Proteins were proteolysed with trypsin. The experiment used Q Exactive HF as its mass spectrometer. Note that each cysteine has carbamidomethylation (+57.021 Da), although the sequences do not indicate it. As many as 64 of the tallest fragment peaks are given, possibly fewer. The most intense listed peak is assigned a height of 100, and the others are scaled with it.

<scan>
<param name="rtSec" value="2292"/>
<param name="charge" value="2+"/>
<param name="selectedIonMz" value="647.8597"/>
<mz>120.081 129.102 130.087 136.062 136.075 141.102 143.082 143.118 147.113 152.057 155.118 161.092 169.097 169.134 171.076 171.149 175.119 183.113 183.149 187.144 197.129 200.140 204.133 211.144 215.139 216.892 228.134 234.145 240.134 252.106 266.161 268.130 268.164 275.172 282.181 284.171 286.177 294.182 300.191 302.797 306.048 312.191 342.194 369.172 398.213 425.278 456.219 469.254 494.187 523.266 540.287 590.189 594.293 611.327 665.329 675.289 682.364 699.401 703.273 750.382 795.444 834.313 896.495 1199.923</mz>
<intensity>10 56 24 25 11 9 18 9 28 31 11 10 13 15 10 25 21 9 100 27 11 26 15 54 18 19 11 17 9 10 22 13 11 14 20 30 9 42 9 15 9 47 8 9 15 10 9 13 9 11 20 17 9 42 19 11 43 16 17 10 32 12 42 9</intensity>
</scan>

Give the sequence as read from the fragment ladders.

The precursor appears at m/z 647.8597 with charge 2+; its neutral mass is 1293.705 Da.

The y ladder begins at 19.018 (water plus a proton) and is read from the C-terminus:
y1 147.113: +128.095 = K
y2 284.171: +137.058 = H
y3 398.213: +114.042 = N
y4 469.254: +71.041 = A
y5 540.287: +71.033 = A
y6 611.327: +71.040 = A
y7 682.364: +71.037 = A
y8 795.444: +113.080 = L/I
y9 896.495: +101.051 = T
From the last y ion to the intact peptide (MH+): 398.22 = a stretch of undetermined residues

That gives <gap 398.22>TLAAAANHK; these steps do not settle the rest. Leu and Ile weigh the same, so both are written L.

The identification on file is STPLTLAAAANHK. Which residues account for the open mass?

398.22 Da is STPL, whose residues add up to 398.217.
Peptide mass: 1293.704 Da (calculated).

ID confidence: near certain, 99%
Assignments: 129.102 y1-H2O, 312.191 TPL internal, 682.364 y7, 294.182 TPL-H2O internal, 896.495 y9, 611.327 y6, 795.444 y8, 284.171 y2, 147.113 y1, 130.087 y1-NH3, 266.161 y2-H2O, 540.287 y5, 665.329 y7-NH3, 398.213 y3, 268.130 b3-H2O, 469.254 y4, 268.164 TLA-H2O internal, 523.266 y5-NH3, 425.278 PLTL internal, 171.076 b2-H2O, 161.092 a2, 594.293 y6-NH3, 286.177 TLA internal